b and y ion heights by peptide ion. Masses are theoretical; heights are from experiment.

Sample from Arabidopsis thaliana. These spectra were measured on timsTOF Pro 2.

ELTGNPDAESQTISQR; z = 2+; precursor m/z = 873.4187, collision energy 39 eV
243.134 78 b2
390.210 80 y3
515.246 100 b5
612.299 77 b6
819.432 58 y7
927.405 43 b9
948.474 36 y8
1019.512 59 y9
1134.539 18 y10
1231.591 42 y11
1243.544 25 b12
1356.628 28 b13
1402.656 45 y13

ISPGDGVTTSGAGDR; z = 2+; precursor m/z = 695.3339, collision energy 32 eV
663.306 77 y7
764.353 89 y8
863.422 100 y9
920.443 86 y10
1189.544 78 y13

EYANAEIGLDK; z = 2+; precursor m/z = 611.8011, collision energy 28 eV
293.113 72 b2
375.224 39 y3
432.245 78 y4
545.329 48 y5
549.230 75 b5
674.372 60 y6
745.409 49 y7
859.452 69 y8
930.489 100 y9
961.463 73 b9
1093.552 24 y10